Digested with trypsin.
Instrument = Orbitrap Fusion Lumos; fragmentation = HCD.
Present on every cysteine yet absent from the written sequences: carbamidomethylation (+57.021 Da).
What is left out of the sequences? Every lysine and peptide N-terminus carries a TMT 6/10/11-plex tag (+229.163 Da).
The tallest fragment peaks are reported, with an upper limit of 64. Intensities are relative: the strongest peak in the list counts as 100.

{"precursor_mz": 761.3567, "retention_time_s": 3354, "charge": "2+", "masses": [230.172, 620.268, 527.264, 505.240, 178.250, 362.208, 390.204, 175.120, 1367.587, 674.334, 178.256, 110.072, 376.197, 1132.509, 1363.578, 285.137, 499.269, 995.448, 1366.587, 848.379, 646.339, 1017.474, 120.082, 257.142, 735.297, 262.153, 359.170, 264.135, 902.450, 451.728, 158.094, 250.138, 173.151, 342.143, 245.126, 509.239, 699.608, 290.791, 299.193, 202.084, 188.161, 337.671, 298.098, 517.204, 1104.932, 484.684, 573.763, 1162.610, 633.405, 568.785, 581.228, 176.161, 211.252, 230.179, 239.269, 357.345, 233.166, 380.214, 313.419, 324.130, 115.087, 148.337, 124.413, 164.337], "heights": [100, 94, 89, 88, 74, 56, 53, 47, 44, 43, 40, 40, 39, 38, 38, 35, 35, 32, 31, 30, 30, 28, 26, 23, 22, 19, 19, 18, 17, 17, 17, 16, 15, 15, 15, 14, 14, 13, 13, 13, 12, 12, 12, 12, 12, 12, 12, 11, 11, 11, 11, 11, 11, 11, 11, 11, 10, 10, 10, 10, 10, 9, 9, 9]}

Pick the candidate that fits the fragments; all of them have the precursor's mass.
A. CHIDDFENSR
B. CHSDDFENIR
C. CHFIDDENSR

C fits best.

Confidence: 99%
Matched peaks: cleaved tag at 230.172; y5 at 620.268; b2 at 527.264; y4 at 505.240; a1 at 362.208; b1 at 390.204; y1 at 175.120; b3 at 674.334; immonium H at 110.072; y3 at 376.197; y9 at 1132.509; internal HF at 285.137; a2 at 499.269; y8 at 995.448; y7 at 848.379; a3 at 646.339; b6 at 1017.474; immonium F at 120.082; internal HF-CO at 257.142; y6 at 735.297; y2 at 262.153; y3-NH3 at 359.170; b5 at 902.450; b5++ at 451.728; y1-NH3 at 158.094; y2-NH3 at 245.126; b6++ at 509.239; internal NS at 202.084; b7++ at 573.763